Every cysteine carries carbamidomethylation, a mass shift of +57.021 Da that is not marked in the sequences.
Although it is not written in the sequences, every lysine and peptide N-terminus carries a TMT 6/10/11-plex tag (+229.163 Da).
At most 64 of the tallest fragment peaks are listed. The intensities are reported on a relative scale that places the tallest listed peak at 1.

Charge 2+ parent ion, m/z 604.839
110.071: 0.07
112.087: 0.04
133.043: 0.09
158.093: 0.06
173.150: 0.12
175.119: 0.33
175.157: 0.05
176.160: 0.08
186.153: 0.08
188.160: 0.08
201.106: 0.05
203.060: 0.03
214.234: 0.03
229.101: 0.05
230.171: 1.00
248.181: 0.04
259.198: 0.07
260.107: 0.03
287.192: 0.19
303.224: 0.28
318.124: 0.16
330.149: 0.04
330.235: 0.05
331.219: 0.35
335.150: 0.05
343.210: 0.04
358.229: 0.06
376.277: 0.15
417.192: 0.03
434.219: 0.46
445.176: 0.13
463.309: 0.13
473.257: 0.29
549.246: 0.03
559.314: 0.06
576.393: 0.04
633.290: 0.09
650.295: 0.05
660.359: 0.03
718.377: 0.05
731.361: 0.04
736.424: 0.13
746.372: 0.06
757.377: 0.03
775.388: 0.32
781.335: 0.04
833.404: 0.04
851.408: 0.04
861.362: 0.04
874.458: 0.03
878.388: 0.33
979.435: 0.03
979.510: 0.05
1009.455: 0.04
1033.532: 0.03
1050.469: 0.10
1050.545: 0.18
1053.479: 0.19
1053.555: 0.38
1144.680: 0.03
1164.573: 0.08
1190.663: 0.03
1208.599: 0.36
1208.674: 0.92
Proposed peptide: GADCLSK [secure, 99%]
Modifications: only the fixed ones
Monoisotopic mass: 1207.6637 Da
Matched intensity: 39%
Observed mass: 1207.663 Da
Fragment matches:
110.071: 0.07 ?
112.087: 0.04 ?
133.043: 0.09 imm(C(cam))
158.093: 0.06 ?
173.150: 0.12 ?
175.119: 0.33 ?
175.157: 0.05 ?
176.160: 0.08 ?
186.153: 0.08 ?
188.160: 0.08 ?
201.106: 0.05 ?
203.060: 0.03 ?
214.234: 0.03 ?
229.101: 0.05 ?
230.171: 1.00 whole tag
248.181: 0.04 ?
259.198: 0.07 a1
260.107: 0.03 ?
287.192: 0.19 b1
303.224: 0.28 ?
318.124: 0.16 ?
330.149: 0.04 ?
330.235: 0.05 a2
331.219: 0.35 ?
335.150: 0.05 ?
343.210: 0.04 ?
358.229: 0.06 b2
376.277: 0.15 y1
417.192: 0.03 ?
434.219: 0.46 ?
445.176: 0.13 ?
463.309: 0.13 y2
473.257: 0.29 b3
549.246: 0.03 ?
559.314: 0.06 ?
576.393: 0.04 y3
633.290: 0.09 b4
650.295: 0.05 ?
660.359: 0.03 ?
718.377: 0.05 a5
731.361: 0.04 ?
736.424: 0.13 y4
746.372: 0.06 b5
757.377: 0.03 ?
775.388: 0.32 ?
781.335: 0.04 ?
833.404: 0.04 b6
851.408: 0.04 ?
861.362: 0.04 ?
874.458: 0.03 ?
878.388: 0.33 ?
979.435: 0.03 ?
979.510: 0.05 ?
1009.455: 0.04 ?
1033.532: 0.03 ?
1050.469: 0.10 ?
1050.545: 0.18 ?
1053.479: 0.19 ?
1053.555: 0.38 ?
1144.680: 0.03 ?
1164.573: 0.08 ?
1190.663: 0.03 ?
1208.599: 0.36 ?
1208.674: 0.92 parent

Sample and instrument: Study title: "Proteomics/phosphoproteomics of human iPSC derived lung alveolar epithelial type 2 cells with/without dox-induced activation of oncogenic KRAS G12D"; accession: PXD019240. The sample was obtained from Homo sapiens. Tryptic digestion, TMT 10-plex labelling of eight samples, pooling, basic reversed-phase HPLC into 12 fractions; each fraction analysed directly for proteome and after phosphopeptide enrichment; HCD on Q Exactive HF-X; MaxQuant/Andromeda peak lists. Conditions of this sample: strain: iPSC line with NKX2-1 GFP and SFTPC tdTomato reporters; material: iPSC-derived alveolar epithelial type 2 cells; genotype: doxycycline-inducible KRAS G12D in AAVS1; extract: whole proteome; tmt mix: doxycycline vs vehicle. Digestion protease: trypsin. Instrument for these spectra: Q Exactive HF-X. These are deconvoluted peaks, so an ion of higher charge, the precursor included, can appear at its 1+ m/z.